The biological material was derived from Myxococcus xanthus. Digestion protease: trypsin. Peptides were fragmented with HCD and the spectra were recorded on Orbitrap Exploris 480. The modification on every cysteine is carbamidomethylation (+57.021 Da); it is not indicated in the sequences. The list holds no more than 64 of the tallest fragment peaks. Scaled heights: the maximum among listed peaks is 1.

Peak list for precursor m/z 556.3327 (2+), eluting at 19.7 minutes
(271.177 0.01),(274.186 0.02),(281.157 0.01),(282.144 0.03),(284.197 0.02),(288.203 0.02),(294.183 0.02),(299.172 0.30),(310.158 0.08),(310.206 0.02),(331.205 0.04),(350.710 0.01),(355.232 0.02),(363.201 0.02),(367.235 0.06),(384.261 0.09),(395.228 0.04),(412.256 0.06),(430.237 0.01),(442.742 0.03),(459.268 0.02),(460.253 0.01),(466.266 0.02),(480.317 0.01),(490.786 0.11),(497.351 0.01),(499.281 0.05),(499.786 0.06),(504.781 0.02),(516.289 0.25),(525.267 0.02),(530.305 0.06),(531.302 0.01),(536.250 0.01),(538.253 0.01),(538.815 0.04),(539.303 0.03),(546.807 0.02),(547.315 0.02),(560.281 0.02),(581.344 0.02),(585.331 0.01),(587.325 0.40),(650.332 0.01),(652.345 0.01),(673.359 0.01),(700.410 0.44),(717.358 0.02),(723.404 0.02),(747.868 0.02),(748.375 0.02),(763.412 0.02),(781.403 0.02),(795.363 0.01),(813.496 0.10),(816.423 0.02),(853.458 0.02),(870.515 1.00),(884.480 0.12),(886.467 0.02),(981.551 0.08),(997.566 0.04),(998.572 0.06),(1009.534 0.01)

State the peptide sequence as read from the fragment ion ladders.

In neutral form, the 2+ precursor at m/z 556.3327 has a mass of 1110.651 Da.

y series, read from the C-terminus, starting from water plus a proton (19.018):
y2 274.186: +255.168 = a gap that fits R + V (order open)
y3 331.205: +57.019 = G
y4 459.268: +128.063 = Q
y5 516.289: +57.021 = G
y6 587.325: +71.036 = A
y7 700.410: +113.085 = L/I
y8 813.496: +113.086 = L/I
y9 870.515: +57.019 = G
y10 998.572: +128.057 = Q
Interval from the last y ion to the full peptide (MH+): 113.09 = L/I

Take a proton (1.007) as the start and read the b series from the N-terminus:
b(n) 299.172: +298.165 = an unassigned stretch
b(n) 412.256: +113.084 = L/I

Sequence with mass gaps: LQGLLAGQG<gap 255.168>. I and L are not distinguished.

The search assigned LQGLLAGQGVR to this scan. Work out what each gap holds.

The gap of 255.168 is VR, calculated 255.170.
Calculated mass 1110.651 Da; observed 1110.651 Da.

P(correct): 99%
Annotated peaks:
271.177  a3
274.186  y2
281.157  b3-H2O
282.144  b3-NH3
284.197  int. GLL
299.172  b3
331.205  y3
350.710  y7^2
355.232  int. GLLA
384.261  a4
395.228  b4-NH3
412.256  b4
459.268  y4
499.786  y10^2
516.289  y5
587.325  y6
700.410  y7
813.496  y8
870.515  y9
981.551  y10-NH3
998.572  y10